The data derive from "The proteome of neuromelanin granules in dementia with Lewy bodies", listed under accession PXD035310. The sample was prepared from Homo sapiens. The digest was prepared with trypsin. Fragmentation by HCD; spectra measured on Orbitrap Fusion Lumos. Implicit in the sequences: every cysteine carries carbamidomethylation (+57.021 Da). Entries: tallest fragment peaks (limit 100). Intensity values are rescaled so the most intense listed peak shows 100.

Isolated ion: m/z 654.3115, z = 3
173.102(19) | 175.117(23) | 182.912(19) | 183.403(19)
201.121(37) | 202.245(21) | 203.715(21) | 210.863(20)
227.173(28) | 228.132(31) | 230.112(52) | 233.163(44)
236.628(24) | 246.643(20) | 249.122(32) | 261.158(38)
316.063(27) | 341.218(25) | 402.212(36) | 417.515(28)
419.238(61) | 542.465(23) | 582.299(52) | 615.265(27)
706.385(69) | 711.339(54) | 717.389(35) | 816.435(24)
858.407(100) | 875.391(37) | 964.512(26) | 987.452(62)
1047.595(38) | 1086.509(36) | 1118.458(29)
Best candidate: TESDLSIEVEFEYPFR
Assignment confidence: highly likely
Molecular formula: C89H129N19O31 | Error: +1.3 ppm | Share of listed intensity explained: 37% | Backbone bonds with an ion: 7 of 15 | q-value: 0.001 | Measured neutral mass: 1959.913 Da
Interpreted peaks: y1 175.117, y3-NH3 402.212, y3 419.238, y4 582.299, y5 711.339, y6 858.407, b8 875.391, y7 987.452, y8 1086.509